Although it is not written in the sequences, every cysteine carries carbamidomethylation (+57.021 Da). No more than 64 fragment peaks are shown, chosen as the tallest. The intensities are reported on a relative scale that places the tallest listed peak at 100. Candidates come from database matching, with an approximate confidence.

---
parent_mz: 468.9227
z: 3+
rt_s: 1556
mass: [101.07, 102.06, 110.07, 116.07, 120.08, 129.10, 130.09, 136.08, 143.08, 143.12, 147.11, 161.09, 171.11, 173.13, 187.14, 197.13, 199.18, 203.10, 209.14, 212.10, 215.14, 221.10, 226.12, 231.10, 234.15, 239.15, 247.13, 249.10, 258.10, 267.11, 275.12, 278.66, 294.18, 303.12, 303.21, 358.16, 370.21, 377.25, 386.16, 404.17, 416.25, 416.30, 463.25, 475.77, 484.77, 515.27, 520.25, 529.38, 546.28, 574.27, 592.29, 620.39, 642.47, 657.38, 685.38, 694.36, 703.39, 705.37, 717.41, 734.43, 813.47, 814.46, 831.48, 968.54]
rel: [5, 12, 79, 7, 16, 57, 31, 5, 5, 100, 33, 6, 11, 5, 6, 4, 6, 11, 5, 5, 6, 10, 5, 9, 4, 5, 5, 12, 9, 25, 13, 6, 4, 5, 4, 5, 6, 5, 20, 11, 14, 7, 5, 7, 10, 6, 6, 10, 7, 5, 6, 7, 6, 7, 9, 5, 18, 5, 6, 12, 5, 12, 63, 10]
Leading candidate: GIEHHPNFRAVK
Confidence: secure, 99%
Could also be: none found
Mods: none; Formula: C63H97N21O16; Theoretical neutral mass: 1403.7422 Da; Bonds covered: 6 of 11; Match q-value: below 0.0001; Taxon: Mus musculus
What each peak is: 147.11 y1 | 620.39 y5 | 734.43 y6 | 831.48 y7 | 416.25 y7^2+ | 968.54 y8 | 484.77 y8^2+ | 171.11 b2 | 574.27 b5 | 129.10 y1-H2O | 130.09 y1-NH3 | 717.41 y6-NH3 | 814.46 y7-NH3 | 143.12 a2 | 546.28 a5 | 212.10 internal-PN | 247.13 internal-HH-CO | 249.10 internal-EH-H2O | 267.11 internal-EH | 275.12 internal-HH | 386.16 internal-EHH-H2O | 404.17 internal-EHH | 515.27 internal-PNFR | 685.38 internal-PNFRAV | 102.06 imm. E | 110.07 imm. H | 120.08 imm. F

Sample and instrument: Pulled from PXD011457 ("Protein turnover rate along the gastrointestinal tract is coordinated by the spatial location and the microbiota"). The sample is from Mus musculus. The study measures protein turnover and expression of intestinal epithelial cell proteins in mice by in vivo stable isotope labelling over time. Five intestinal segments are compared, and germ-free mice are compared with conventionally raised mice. Sample conditions: fraction: SAX fraction pH 11. Protein cleavage by trypsin. Peptides were fragmented with HCD.